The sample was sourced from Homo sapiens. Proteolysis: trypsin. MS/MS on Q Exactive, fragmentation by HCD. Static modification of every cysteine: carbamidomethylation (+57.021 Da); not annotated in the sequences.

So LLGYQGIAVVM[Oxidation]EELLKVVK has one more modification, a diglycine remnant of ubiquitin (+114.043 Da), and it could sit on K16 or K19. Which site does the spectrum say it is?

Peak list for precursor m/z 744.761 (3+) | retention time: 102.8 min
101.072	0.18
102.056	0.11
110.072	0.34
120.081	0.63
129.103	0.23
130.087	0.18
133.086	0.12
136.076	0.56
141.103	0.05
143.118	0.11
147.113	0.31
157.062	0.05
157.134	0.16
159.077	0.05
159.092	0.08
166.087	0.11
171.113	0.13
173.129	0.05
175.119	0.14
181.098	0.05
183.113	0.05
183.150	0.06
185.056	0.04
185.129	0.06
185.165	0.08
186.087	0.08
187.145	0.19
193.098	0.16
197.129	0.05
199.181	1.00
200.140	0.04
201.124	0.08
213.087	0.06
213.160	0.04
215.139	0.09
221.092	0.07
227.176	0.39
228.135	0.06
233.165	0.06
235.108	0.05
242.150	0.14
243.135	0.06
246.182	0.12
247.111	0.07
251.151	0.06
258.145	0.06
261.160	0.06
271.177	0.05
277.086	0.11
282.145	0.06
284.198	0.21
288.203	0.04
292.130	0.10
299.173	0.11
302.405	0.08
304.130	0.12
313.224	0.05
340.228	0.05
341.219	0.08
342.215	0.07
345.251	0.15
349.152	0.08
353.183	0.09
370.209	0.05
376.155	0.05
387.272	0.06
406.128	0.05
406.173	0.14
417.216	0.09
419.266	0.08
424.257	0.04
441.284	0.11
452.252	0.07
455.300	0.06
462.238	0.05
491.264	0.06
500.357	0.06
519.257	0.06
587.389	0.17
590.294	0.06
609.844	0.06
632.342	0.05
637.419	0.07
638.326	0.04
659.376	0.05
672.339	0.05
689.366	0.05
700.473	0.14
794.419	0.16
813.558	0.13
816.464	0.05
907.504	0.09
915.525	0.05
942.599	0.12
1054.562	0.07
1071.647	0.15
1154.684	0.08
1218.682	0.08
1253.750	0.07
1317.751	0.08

K16 fits y1 at 147.113, y2 at 246.182 and y3 at 345.251; the alternative, K19, fails to. The modification is located at K16, i.e. LLGYQGIAVVM[Oxidation]EELLK[GG]VVK.

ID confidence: 99%
Peak labels:
m/z 101.072: imm. Q
m/z 102.056: imm. E
m/z 129.103: y1-H2O
m/z 130.087: y1-NH3
m/z 136.076: imm. Y
m/z 147.113: y1
m/z 173.129: y3++
m/z 199.181: a2
m/z 227.176: b2
m/z 242.150: int. GIA
m/z 246.182: y2
m/z 284.198: b3
m/z 299.173: int. QGI
m/z 341.219: int. GIAV
m/z 345.251: y3
m/z 349.152: int. GYQ
m/z 370.209: int. QGIA
m/z 376.155: int. VM[Oxidation]E
m/z 406.128: int. M[Oxidation]EE
m/z 406.173: int. GYQG
m/z 417.216: int. AVVM[Oxidation]
m/z 441.284: int. K[GG]VV
m/z 455.300: int. LK[GG]V
m/z 462.238: int. LGYQ
m/z 587.389: y4
m/z 609.844: y9++
m/z 632.342: b6
m/z 659.376: y10++
m/z 700.473: y5
m/z 813.558: y6
m/z 816.464: b8
m/z 915.525: b9
m/z 942.599: y7
m/z 1071.647: y8
m/z 1154.684: y9-CH4SO
m/z 1218.682: y9
m/z 1253.750: y10-CH4SO
m/z 1317.751: y10